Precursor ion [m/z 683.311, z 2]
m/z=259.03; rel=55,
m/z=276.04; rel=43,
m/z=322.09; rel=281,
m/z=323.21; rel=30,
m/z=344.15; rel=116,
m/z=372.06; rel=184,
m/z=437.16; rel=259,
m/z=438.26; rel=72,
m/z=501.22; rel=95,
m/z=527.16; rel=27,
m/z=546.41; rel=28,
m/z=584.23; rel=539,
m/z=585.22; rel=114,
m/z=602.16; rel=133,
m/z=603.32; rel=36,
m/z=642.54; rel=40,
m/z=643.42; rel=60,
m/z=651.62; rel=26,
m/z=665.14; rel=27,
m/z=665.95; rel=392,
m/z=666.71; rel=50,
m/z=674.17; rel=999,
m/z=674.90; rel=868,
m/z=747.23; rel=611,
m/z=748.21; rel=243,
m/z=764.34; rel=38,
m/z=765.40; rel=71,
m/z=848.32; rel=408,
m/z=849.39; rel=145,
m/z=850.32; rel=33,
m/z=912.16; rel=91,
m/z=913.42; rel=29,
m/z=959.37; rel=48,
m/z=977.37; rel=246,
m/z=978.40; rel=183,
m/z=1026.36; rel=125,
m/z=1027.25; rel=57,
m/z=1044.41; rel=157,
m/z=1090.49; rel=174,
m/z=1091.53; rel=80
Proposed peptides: {"QM[+15.9949]IETYFDFR": 0.99}
PTMs: oxidation on M2
Monoisotopic mass: 1364.6071 Da
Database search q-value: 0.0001
From protein: NMDA receptor synaptonuclear signaling and neuronal migration factor (NSMF, Q6X4W1)
Species: Homo sapiens
Stretches of unproven order: Q1-M2, F9-R10
Explained peaks: b_2-NH3 259.03 | b_2 276.04 | y_2 322.09 | b_3-NH3 372.06 | y_3 437.16 | y_3 iso1 438.26 | b_4-NH3 501.22 | y_4 584.23 | y_4 iso1 585.22 | b_5-NH3 602.16 | b_5-NH3 iso1 603.32 | p-H2O++ 674.17 | y_5 747.23 | y_5 iso1 748.21 | b_6-H2O 764.34 | b_6-NH3 765.40 | y_6 848.32 | y_6 iso1 849.39 | y_7-H2O 959.37 | y_7 977.37 | y_7 iso1 978.40 | b_8-H2O 1026.36 | b_8-H2O iso1 1027.25 | b_8 1044.41 | y_8 1090.49 | y_8 iso1 1091.53

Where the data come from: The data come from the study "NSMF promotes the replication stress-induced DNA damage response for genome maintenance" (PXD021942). The sample under study is from Homo sapiens. Conditions of this sample: strain: HEK293T; material: cell lysate; extract: FLAG-M2 immunoprecipitation, in-gel digest. Proteins were cut into peptides with trypsin. Setup: Orbitrap Fusion Lumos, CID. MS2 resolution: low (0.5 m/z tolerance).